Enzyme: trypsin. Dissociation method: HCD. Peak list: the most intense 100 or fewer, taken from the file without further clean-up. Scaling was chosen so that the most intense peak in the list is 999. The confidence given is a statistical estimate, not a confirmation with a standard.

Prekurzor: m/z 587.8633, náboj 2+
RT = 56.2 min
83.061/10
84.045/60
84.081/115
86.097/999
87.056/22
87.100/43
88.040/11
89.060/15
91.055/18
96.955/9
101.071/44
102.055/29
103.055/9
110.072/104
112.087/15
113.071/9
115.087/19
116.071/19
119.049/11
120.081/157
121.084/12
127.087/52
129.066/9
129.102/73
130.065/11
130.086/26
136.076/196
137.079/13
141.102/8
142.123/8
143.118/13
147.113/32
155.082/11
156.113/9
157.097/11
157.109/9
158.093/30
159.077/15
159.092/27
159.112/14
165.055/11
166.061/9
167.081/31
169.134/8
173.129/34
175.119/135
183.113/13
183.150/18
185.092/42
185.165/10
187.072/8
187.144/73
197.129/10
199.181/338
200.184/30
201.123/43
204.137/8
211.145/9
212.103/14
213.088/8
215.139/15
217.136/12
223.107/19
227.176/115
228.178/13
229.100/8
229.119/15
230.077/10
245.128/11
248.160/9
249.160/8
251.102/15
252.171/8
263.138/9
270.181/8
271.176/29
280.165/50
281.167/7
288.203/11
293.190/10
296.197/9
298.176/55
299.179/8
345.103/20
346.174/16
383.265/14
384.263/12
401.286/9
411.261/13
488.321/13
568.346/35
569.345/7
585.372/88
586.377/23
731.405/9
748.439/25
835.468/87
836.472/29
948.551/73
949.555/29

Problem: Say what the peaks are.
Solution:
175.119,y1 +R
288.203,y2 +L
401.286,y3 +L
488.321,y4 +S
585.372,y5 +P
293.190,y5++
748.439,y6 +Y
835.468,y7 +S
948.551,y8 +I
227.176,b2 +LI
157.109,y1-H2O
158.093,y1-NH3
271.176,y2-NH3
384.263,y3-NH3
568.346,y5-NH3
731.405,y6-NH3
199.181,a2
157.097,internal PS-CO
167.081,internal PS-H2O
173.129,internal IS-CO
183.113,internal IS-H2O
185.092,internal PS
201.123,internal IS
223.107,internal SY-CO
251.102,internal SY
280.165,internal PSL-H2O
298.176,internal PSL
411.261,internal PSLL
86.097,Imm-L/I
112.087,Imm-R-NH3
136.076,Imm-Y
87.100,Imm-L/I 13C
137.079,Imm-Y 13C
200.184,a2 13C
228.178,b2 13C
281.167,internal PSL-H2O 13C
299.179,internal PSL 13C
569.345,y5-NH3 13C
586.377,y5 13C
836.472,y7 13C
949.555,y8 13C

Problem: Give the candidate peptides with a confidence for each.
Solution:
  LIISYPSLLR: 99%

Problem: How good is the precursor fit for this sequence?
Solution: Calculated m/z 587.8633 implies an error of -0.1 ppm.

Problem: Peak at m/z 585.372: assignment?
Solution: Peak m/z 585.372 -> y5: the last 5 residues (PSLLR), charge 1+.

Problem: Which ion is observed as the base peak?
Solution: Identity of m/z 86.097: Imm-L/I - the immonium ion of leucine or isoleucine.